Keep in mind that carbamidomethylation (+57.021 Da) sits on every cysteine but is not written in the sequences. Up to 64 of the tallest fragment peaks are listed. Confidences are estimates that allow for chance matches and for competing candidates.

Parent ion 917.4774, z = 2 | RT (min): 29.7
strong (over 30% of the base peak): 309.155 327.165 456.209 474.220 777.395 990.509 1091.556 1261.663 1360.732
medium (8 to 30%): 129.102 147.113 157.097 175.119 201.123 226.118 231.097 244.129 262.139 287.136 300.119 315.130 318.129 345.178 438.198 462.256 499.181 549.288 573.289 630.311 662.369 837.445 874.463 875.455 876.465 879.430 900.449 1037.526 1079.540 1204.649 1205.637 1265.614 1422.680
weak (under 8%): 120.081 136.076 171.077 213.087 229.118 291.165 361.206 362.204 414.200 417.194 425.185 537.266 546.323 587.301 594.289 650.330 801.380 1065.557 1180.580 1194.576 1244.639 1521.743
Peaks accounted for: a1+ at 129.102; y1+ at 147.113; b1+ at 157.097; int(LS) at 201.123; int(TE-H2O) at 213.087; b2-H2O+ at 226.118; int(EV) at 229.118; int(TE) at 231.097; b2+ at 244.129; y2+ at 262.139; int(STE-H2O) at 300.119; int(STE) at 318.129; b3-H2O+ at 327.165; b3+ at 345.178; y3+ at 361.206; b4-H2O+ at 456.209; y4+ at 462.256; b4+ at 474.220; y5+ at 549.288; b5+ at 573.289; b6+ at 630.311; y6+ at 662.369; y7+ at 777.395; y8+ at 876.465; y9+ at 990.509; y10+ at 1091.556; y11+ at 1204.649; y12-NH3+ at 1244.639; y12+ at 1261.663; y13+ at 1360.732
Candidate peptides:
- [Carbamyl]-ISTEVGITNVDLSTVDK, probability 99%
Modifications: carbamylation on the N-terminus; Monoisotopic mass: 1832.9367 Da; Error: +1.9 ppm; Taxon: Homo sapiens; Neutral mass: 1832.940 Da

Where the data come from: The sample material stems from Homo sapiens. Sample details: run type: fraction series; strain: HEK293; material: cells; fraction: 02. The sample was digested using trypsin. Which fragmentation method? HCD.